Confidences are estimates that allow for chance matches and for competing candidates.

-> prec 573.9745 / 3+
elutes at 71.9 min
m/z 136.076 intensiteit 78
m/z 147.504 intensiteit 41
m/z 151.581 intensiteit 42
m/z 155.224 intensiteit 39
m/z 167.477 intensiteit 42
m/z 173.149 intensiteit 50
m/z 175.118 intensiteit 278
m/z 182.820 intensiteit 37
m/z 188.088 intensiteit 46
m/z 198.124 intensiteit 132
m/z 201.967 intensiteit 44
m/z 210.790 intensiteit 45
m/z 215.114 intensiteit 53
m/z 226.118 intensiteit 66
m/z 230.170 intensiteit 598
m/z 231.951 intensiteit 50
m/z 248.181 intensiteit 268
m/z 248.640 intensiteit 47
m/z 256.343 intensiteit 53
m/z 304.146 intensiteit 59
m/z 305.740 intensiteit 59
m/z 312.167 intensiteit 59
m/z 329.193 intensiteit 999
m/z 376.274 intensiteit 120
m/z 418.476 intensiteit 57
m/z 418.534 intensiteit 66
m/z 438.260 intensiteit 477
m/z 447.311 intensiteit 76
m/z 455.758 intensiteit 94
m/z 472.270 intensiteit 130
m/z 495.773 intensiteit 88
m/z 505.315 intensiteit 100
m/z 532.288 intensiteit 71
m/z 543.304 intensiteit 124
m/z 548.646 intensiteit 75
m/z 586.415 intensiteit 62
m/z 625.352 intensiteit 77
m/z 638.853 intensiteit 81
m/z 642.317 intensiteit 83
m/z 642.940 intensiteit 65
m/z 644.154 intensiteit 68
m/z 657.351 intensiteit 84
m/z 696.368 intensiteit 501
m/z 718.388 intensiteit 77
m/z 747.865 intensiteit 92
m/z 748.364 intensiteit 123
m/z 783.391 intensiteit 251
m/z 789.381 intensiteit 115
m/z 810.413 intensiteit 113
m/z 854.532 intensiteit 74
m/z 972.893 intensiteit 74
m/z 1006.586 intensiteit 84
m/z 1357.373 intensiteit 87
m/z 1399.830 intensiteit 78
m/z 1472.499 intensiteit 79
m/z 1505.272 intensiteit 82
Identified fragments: y1 (175.118) | y3 (329.193) | y6 (642.317) | y8 (810.413) | y10++ (532.288) | b3 (472.270) | b4 (543.304) | b6 (657.351) | b8++ (455.758) | b12++ (638.853) | b13++ (696.368) | y3-NH3 (312.167) | b9-NH3++ (495.773) | tag ion (230.170)
First choice: [TMT6plex]-NGAAGGPRPAPTDGPR (confident)
Modifications: a TMT 6/10/11-plex tag on the N-terminus; Molecular formula: C69[13C]4H119N24[15N]O23; Precursor error: +0.1 ppm; From protein: Ceramide synthase 4 (CERS4, Q9HA82); Location: 364-379; Protein's organism: Homo sapiens; Neutral mass: 1718.902 Da; Residues whose order the peaks leave open: N1-A3, P7-R8, P9-A10, P11-T12, G14-P15

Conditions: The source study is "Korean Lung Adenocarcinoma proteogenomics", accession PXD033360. The specimen is from Homo sapiens. Conditions of this sample: material: lung tissue; clinical group: never-smoker lung adenocarcinoma without EGFR or ALK alteration; extract: tryptic peptides, high-pH reversed-phase fraction, global proteome; fraction: 19. Digestion enzyme: trypsin. Run on Q Exactive, fragmented with HCD.